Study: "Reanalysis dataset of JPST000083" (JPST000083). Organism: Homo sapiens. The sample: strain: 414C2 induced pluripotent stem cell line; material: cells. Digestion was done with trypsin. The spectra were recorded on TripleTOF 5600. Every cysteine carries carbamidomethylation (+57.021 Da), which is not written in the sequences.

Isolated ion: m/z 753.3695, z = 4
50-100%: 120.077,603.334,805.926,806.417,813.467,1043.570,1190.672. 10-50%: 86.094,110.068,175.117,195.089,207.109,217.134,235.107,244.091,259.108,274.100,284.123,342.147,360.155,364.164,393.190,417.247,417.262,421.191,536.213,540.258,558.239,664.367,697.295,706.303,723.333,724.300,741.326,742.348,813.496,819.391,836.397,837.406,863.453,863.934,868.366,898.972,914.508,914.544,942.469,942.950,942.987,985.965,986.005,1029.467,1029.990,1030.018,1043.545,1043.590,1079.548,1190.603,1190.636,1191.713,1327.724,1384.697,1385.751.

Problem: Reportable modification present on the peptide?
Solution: No, nothing to report.

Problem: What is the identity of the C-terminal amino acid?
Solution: R (arginine).

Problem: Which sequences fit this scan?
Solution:
1) FSFSGNTLVSSSADPEGHFETPIWIER (99%)

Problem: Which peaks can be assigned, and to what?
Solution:
- 813.467: y6
- 603.334: y4
- 86.094: L/I immonium
- 1190.636: y9
- 724.300: b7-NH3
- 914.508: y7
- 207.109: a2
- 1043.545: y8
- 985.965: y17++
- 235.107: b2
- 175.117: y1
- 942.469: y16++
- 741.326: b7
- 1384.697: y11
- 1029.467: y18++
- 284.123: int(ADP)
- 417.247: y3
- 110.068: H immonium
- 697.295: int(PEGHFE)
- 836.397: b8-H2O
- 364.164: b3-H2O

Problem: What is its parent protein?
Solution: Neutral alpha-glucosidase AB (GANAB, Q14697), residues 865 to 891.